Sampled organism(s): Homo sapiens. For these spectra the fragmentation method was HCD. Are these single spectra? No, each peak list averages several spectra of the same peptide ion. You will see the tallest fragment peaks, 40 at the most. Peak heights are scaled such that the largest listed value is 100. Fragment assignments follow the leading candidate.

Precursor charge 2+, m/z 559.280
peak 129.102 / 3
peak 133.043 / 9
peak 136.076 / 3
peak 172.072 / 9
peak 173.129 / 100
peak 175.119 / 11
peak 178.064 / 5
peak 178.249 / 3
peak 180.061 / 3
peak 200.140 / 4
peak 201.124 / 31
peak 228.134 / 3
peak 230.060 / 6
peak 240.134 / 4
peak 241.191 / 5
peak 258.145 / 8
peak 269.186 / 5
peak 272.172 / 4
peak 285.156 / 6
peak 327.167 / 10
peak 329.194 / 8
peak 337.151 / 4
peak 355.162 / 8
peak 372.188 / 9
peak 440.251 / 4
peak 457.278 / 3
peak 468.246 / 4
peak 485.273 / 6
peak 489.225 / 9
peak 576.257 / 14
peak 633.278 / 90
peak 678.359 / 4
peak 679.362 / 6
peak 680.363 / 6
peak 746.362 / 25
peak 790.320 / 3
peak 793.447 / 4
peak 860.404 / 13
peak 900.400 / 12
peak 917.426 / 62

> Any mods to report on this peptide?
Yes, it bears carbamidomethylation on C8.

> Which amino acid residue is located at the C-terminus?
It is arginine (R).

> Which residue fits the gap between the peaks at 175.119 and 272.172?
The spacing comes out at 97.053. That corresponds to proline (P), residue mass 97.053.

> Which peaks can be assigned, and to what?
133.043 [C(cam) immonium], 173.129 [a_2], 175.119 [y_1], 201.124 [b_2], 240.134 [b_3-H2O], 258.145 [b_3], 272.172 [y_2], 489.225 [y_4], 633.278 [y_6]

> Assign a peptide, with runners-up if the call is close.
SLGARSGC(cam)GPR (very strong)

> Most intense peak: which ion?
The ion a_2 gives the peak at m/z 173.129; it corresponds to the first 2 residues (SL), charge 1+, minus CO.

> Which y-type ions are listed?
y1, y2, y4 and y6.